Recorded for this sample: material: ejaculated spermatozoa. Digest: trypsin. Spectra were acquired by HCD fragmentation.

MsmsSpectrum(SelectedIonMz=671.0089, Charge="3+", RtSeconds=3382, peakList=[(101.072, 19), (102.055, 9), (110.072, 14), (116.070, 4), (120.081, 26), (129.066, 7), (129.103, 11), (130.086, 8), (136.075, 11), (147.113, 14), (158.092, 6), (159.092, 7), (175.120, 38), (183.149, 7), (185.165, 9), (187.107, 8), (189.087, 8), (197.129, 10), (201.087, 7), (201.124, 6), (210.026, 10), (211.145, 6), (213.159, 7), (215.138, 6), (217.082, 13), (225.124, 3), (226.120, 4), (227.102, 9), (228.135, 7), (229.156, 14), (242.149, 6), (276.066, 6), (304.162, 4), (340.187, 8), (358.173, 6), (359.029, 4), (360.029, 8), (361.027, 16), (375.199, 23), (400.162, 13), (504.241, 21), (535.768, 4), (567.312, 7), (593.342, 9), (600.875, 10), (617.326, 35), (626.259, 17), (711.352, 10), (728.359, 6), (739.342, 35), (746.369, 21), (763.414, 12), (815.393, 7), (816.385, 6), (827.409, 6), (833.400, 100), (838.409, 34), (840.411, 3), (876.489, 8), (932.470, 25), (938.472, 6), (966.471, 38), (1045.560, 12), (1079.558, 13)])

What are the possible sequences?
FN[+0.9840]HPEIVQLVSELEAER
Chance of being right: 99%

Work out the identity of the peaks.
101.072 Imm-Q | 102.055 Imm-E | 110.072 Imm-H | 120.081 Imm-F | 158.092 y(1)-NH3 | 175.120 y(1) | 185.165 int. IV-CO | 187.107 int. VS | 189.087 int. SE-CO | 201.087 int. EA | 213.159 int. IV | 217.082 int. SE | 227.102 int. PE | 228.135 int. VQ | 242.149 int. QL | 304.162 y(2) | 340.187 int. PEI | 358.173 y(3)-NH3 | 375.199 y(3) | 400.162 b(3) | 504.241 y(4) | 567.312 int. PEIVQ | 617.326 y(5) | 626.259 b(5) | 711.352 a(6) | 728.359 y(6)-H2O | 739.342 b(6) | 746.369 y(6) | 815.393 y(7)-H2O | 833.400 y(7) | 838.409 b(7) | 932.470 y(8) | 938.472 a(8) | 966.471 b(8) | 1045.560 y(9) | 1079.558 b(9)

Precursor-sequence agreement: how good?
Theoretical m/z = 671.0092, thus error = -0.5 ppm.

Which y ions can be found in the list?
y1, y2, y3, y4, y5, y6, y7, y8 and y9.